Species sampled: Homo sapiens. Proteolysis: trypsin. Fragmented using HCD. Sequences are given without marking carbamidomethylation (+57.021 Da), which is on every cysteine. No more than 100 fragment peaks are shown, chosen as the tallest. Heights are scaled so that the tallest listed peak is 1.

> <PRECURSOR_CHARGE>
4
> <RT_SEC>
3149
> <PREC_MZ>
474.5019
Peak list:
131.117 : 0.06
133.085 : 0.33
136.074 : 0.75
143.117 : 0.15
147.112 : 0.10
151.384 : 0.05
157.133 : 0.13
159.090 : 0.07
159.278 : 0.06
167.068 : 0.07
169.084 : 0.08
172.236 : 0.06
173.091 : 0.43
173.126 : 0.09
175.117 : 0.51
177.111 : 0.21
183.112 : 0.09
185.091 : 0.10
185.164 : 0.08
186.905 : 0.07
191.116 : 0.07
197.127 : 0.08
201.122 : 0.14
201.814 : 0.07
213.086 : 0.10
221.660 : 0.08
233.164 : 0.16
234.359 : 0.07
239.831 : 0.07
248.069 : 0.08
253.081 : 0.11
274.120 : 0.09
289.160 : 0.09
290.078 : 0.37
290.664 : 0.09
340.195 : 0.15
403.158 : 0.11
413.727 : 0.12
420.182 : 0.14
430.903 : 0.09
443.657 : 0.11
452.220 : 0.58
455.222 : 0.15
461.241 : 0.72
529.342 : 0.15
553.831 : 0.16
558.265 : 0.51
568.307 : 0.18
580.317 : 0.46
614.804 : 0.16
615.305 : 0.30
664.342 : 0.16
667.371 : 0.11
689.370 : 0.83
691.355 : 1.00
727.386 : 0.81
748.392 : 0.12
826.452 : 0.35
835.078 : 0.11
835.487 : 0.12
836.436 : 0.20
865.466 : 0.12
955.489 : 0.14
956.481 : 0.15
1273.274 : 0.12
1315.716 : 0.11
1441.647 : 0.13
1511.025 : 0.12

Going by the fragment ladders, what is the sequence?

The precursor has m/z 474.5019 and charge 4+, which gives a neutral mass of 1893.978 Da.

y series, C-terminal residue first, counted from water plus a proton (19.018):
y1 175.117: +156.099 = R
y2 289.160: +114.043 = N
y3 452.220: +163.060 = Y
y4 580.317: +128.097 = K
y5 727.386: +147.069 = F
y6 826.452: +99.066 = V
y7 955.489: +129.037 = E
Going from the last y ion to the whole peptide (MH+): 939.50 = a gap, not read here

b series from the N-terminal end, starting value H+ (1.007):
b2 213.086: +212.079 = a gap that may be D + P (this step gives no order)
b4 455.222: +242.136 = a gap that may be E + L/I, or K + N (this step gives no order)
b5 568.307: +113.085 = L/I
b6 667.371: +99.064 = V

Between the cleavages of b 667.371 and y 955.489, by the precursor mass: 273.13 = a gap that may be C(+57.02) + L/I (this step gives no order)

The steps fix [gap 212.079][gap 242.136]LV[gap 273.13]EVFKYNR, where a mass stands for residues that they leave open. L = Leu or Ile.

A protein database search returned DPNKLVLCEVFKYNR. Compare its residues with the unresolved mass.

The gap of 212.079 is DP, calculated 212.080.
The gap of 242.136 is NK, calculated 242.138.
The gap of 273.13 is LC[Carbamidomethyl], calculated 273.115.
Peptide mass: 1893.977 Da (calculated).

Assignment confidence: 99%
Fragment ions: 136.074 -> immonium Y | 175.117 -> y1+ | 185.091 -> a2+ | 213.086 -> b2+ | 289.160 -> y2+ | 290.664 -> y4++ | 340.195 -> internal PNK | 413.727 -> y6++ | 452.220 -> y3+ | 455.222 -> b4+ | 558.265 -> y8++ | 568.307 -> b5+ | 580.317 -> y4+ | 614.804 -> y9++ | 664.342 -> y10++ | 667.371 -> b6+ | 727.386 -> y5+ | 826.452 -> y6+ | 955.489 -> y7+